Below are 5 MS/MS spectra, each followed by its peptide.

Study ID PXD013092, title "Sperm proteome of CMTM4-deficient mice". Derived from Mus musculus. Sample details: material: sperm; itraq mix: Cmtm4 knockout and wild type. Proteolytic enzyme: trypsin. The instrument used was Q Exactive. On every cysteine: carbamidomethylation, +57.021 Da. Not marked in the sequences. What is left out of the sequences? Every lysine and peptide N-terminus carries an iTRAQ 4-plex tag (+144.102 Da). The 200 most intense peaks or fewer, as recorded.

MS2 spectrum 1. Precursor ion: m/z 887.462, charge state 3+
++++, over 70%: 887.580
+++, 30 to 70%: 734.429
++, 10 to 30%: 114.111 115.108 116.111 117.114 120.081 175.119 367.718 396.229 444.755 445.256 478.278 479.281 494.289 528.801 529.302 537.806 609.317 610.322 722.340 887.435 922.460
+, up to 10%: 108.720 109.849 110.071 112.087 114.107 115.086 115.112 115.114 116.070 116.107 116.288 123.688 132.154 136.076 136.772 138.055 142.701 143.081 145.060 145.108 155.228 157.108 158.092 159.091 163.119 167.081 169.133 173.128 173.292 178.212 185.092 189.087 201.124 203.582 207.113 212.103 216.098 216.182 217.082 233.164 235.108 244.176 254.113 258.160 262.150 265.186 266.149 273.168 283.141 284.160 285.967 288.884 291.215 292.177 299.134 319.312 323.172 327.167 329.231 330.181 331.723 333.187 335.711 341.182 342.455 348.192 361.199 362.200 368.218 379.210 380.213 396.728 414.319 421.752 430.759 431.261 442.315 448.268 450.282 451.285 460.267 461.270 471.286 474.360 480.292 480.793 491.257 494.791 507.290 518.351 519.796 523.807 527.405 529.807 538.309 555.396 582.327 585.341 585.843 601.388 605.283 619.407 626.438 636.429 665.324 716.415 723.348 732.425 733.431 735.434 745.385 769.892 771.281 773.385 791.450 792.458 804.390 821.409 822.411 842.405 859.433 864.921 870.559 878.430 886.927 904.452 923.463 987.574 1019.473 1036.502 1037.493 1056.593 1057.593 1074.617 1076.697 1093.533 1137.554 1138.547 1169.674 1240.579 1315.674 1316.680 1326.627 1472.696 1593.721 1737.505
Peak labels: immonium R-NH3 at 112.087, tag reporter at 114.107, tag reporter at 114.111, tag reporter at 115.108, tag reporter at 115.112, tag reporter at 115.114, tag reporter at 116.107, tag reporter at 116.111, tag reporter at 117.114, immonium F at 120.081, internal-GS at 145.060, whole tag at 145.108, y1-H2O at 157.108, y1-NH3 at 158.092, internal-SL-CO at 173.128, y1 at 175.119, internal-ST at 189.087, internal-SL at 201.124, internal-FS-CO at 207.113, internal-TN at 216.098, internal-TN[Deamidated] at 217.082, internal-FS at 235.108, internal-PVS-H2O at 266.149, internal-PVS at 284.160, internal-SLF-H2O at 330.181, y3 at 333.187, internal-GPVS at 341.182, internal-SLF at 348.192, b4^2 at 367.718, b4^2 13C at 368.218, b5^2 at 396.229, b5^2 13C at 396.728, b6^2 at 444.755, b6^2 13C at 445.256, y5 at 491.257, b7^2 at 494.289, b7^2 13C at 494.791, b2 at 518.351, b8-H2O^2 at 528.801, b8-H2O^2 13C at 529.302, b8-H2O^2 13C2 at 529.807, b8^2 at 537.806, b8^2 13C at 538.309, b9-H2O^2 at 585.341, b9-H2O^2 13C at 585.843, b3-H2O at 601.388, b3 at 619.407, y7 at 665.324, b4-H2O at 716.415, y8 at 722.340, y8 13C at 723.348, b4 at 734.429, b4 13C at 735.434, b5 at 791.450, b5 13C at 792.458, y9-NH3 at 804.390, y9 at 821.409, y9 13C at 822.411, y10-H2O at 904.452, y10 at 922.460, y10 13C at 923.463, b7 at 987.574, y11-NH3 at 1019.473, y11 at 1036.502, b8-H2O at 1056.593, b8-H2O 13C at 1057.593, y12 at 1137.554, b9-H2O at 1169.674, y15 at 1472.696
Assignment: KTTN[Deamidated]GPVSLFSTTNTVGSSGTTGR picked at isotope +1
Certainty: probable, 90%
Could also be: -
Protein: Protein MENT (Ment, Q569E4) | Organism: Mus musculus | Order not shown by the fragments: K1-T2, F10-T12, G20-T21, T22-G23

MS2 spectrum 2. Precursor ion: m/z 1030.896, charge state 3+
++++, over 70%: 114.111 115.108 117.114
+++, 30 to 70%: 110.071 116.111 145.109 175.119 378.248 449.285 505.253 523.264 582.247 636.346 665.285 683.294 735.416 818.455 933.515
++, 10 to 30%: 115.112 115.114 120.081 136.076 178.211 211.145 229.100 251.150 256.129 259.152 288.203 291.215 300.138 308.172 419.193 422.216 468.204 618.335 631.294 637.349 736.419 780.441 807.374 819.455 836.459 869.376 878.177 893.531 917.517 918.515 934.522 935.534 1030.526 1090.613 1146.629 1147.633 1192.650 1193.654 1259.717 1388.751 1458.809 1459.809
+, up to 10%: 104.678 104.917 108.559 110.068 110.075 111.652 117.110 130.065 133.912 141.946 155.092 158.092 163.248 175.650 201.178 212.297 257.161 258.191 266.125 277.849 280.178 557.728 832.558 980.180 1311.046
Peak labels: immonium H at 110.071, tag reporter at 114.111, tag reporter at 115.108, tag reporter at 115.112, tag reporter at 115.114, tag reporter at 116.111, tag reporter at 117.110, tag reporter at 117.114, immonium F at 120.081, immonium Y at 136.076, whole tag at 145.109, y1-NH3 at 158.092, y1 at 175.119, internal-LH at 251.150, internal-PGT at 256.129, y2-NH3 at 257.161, b1 at 259.152, internal-HQ at 266.125, internal-PGTY at 419.193, b2 at 422.216, b3-H2O at 505.253, b3 at 523.264, b4-H2O at 618.335, b4 at 636.346, b4 13C at 637.349, b5 at 735.416, b5 13C at 736.419, b6-H2O at 818.455, b6-H2O 13C at 819.455, b6 at 836.459, b7-H2O at 917.517, b7-H2O 13C at 918.515, y8 at 933.515, y8 13C at 934.522, y11 at 1146.629, y11 13C at 1147.633, y12 at 1259.717, y14 at 1458.809, y14 13C at 1459.809
Assignment: NYTLVTVFGNLHQAQLGGVPGTYQLVR picked at isotope +1
Certainty: probable, 85%
Could also be: -
Protein: Nuclear pore complex protein Nup93 (Nup93, Q8BJ71) | Organism: Mus musculus | Order not shown by the fragments: V7-Q13, A14-Q15, G17-V19, P20-V26

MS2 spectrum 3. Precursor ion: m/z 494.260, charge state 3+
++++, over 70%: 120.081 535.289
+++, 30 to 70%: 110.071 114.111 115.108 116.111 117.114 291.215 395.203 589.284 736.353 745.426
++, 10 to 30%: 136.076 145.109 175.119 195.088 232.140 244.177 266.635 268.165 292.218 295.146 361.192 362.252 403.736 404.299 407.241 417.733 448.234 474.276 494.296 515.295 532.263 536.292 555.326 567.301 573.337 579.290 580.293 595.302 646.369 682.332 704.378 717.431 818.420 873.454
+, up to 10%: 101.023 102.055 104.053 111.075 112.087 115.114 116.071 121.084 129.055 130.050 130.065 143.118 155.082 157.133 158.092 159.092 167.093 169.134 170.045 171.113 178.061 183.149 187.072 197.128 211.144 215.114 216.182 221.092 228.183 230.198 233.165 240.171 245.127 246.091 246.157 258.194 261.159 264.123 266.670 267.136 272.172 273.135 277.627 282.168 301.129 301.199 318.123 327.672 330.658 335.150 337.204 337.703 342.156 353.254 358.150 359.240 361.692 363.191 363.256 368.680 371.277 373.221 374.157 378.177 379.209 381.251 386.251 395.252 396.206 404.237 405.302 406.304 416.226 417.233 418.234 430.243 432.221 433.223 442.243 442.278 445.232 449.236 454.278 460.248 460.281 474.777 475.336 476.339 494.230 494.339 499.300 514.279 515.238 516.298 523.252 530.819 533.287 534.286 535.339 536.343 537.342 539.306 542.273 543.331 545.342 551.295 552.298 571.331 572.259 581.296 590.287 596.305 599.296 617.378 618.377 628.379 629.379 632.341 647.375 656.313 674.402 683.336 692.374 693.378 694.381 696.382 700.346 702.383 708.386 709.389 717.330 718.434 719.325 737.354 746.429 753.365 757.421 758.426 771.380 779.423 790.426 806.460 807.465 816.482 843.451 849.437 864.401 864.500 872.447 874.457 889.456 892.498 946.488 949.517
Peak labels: immonium R-NH3 at 112.087, tag reporter at 114.111, tag reporter at 115.108, tag reporter at 115.114, tag reporter at 116.111, tag reporter at 117.114, immonium F at 120.081, immonium F 13C at 121.084, immonium Y at 136.076, whole tag at 145.109, y1-NH3 at 158.092, y1 at 175.119, b1 at 232.140, y2-NH3 at 318.123, y2 at 335.150, b2 at 379.209, y7-NH3^2 at 432.221, y3 at 448.234, y3 13C at 449.236, y8-H2O^2 at 460.248, a3 at 514.279, b3 at 542.273, y4 at 595.302, y4 13C at 596.305, b4 at 599.296, b5-H2O at 682.332, b5-H2O 13C at 683.336, b5 at 700.346, y5 at 708.386, y5 13C at 709.389, b6-H2O at 753.365, b6 at 771.380, y6 at 779.423
Assignment: SFYGTALFLCR picked at isotope +2
Certainty: confident, 99%
Could also be: -
Protein: Fatty acid synthase (Fasn, P19096) | Organism: Mus musculus | Order not shown by the fragments: none

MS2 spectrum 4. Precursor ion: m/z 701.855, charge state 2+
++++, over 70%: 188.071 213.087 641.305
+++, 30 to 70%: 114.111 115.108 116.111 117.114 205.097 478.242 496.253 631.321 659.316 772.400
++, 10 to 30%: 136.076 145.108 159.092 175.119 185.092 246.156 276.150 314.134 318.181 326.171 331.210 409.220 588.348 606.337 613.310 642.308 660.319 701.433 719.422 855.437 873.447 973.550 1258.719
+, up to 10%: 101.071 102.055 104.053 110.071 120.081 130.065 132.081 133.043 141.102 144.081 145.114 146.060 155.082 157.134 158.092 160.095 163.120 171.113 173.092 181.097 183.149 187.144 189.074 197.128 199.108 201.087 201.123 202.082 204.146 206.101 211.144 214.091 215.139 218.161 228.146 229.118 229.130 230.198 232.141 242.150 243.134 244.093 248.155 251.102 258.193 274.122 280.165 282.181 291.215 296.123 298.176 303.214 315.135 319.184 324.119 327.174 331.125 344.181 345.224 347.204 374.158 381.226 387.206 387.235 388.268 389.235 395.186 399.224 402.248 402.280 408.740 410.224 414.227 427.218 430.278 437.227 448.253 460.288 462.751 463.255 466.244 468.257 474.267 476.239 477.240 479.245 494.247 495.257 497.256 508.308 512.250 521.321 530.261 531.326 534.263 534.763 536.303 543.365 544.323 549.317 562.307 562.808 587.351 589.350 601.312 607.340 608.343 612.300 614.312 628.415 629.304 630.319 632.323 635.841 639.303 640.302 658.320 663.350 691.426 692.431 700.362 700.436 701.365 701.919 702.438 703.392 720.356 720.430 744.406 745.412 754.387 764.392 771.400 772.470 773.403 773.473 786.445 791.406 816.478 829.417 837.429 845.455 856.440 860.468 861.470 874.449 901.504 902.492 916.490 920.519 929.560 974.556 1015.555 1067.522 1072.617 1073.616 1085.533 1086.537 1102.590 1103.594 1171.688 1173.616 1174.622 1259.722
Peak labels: tag reporter at 114.111, tag reporter at 115.108, tag reporter at 116.111, tag reporter at 117.114, immonium Y at 136.076, whole tag at 145.108, immonium W at 159.092, immonium W 13C at 160.095, internal-TP-CO at 171.113, internal-TP-H2O at 181.097, internal-PD-CO at 185.092, internal-LT-CO at 187.144, internal-LT-H2O at 197.128, internal-TP at 199.108, internal-DL-CO at 201.123, y1 at 205.097, y1 13C at 206.101, internal-PD at 213.087, internal-PD 13C at 214.091, internal-LT at 215.139, a1 at 218.161, internal-DL at 229.118, b1 at 246.156, internal-YS at 251.102, internal-TPD-H2O at 296.123, internal-TPD at 314.134, internal-TPD 13C at 315.135, y2 at 318.181, y2 13C at 319.184, internal-PDL at 326.171, internal-PDL 13C at 327.174, a2 at 381.226, b2 at 409.220, b2 13C at 410.224, internal-LTPD at 427.218, a3 at 468.257, b3-H2O at 478.242, b3-H2O 13C at 479.245, b3 at 496.253, b3 13C at 497.256, y4-H2O at 512.250, y4 at 530.261, a4 at 631.321, a4 13C at 632.323, b4-H2O at 641.305, b4-H2O 13C at 642.308, b4 at 659.316, b4 13C at 660.319, a5 at 744.406, a5 13C at 745.412, b5-H2O at 754.387, b5 at 772.400, b5 13C at 773.403, a6 at 845.455, b6-H2O at 855.437, b6-H2O 13C at 856.440, b6 at 873.447, b6 13C at 874.449, b8-H2O at 1067.522, b8 at 1085.533, b8 13C at 1086.537
Assignment: TYSYLTPDLW
Certainty: confident, 99%
Could also be: -
Protein: Small ribosomal subunit protein uS5 (Rps2, P25444) | Organism: Mus musculus | Order not shown by the fragments: P7-D8

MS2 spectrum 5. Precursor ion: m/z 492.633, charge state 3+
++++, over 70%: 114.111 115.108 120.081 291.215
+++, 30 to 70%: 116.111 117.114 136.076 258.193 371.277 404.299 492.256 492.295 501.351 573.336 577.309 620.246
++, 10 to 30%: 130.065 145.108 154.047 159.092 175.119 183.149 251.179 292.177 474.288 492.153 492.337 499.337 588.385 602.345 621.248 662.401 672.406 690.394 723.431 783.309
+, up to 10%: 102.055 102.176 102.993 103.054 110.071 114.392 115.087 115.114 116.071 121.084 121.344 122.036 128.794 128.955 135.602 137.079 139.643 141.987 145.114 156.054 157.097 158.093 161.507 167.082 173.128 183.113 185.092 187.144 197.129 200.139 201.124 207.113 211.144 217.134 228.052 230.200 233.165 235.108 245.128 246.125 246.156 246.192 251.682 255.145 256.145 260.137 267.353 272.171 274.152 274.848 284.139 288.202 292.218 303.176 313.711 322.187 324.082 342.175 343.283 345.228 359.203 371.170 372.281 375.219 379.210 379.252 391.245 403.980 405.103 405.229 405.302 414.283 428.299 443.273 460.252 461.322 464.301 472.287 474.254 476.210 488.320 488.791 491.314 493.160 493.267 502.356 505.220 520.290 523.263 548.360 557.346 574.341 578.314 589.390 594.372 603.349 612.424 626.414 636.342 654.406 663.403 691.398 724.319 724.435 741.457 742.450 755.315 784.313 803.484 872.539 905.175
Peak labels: immonium E at 102.055, tag reporter at 114.111, tag reporter at 115.108, tag reporter at 115.114, tag reporter at 116.111, tag reporter at 117.114, immonium F at 120.081, immonium F 13C at 121.084, whole tag at 145.108, y1-NH3 at 158.093, y1 at 175.119, y2-NH3 at 255.145, y2 at 272.171, b1 at 292.177, y3-NH3 at 342.175, y3 at 359.203, b2 at 391.245, y4 at 472.287, precursor^3 at 492.295, b3 at 520.290, y5 at 573.336, y5 13C at 574.341, b4 at 577.309, b4 13C at 578.314, a5 at 662.401, a5 13C at 663.403, y6 at 672.406, b5 at 690.394, b5 13C at 691.398, b6 at 803.484
Assignment: FVEGLIVTLSPR picked at isotope +1
Certainty: confident, 99%
Could also be: -
Protein: Symplekin (Sympk, Q80X82) | Organism: Mus musculus | Order not shown by the fragments: none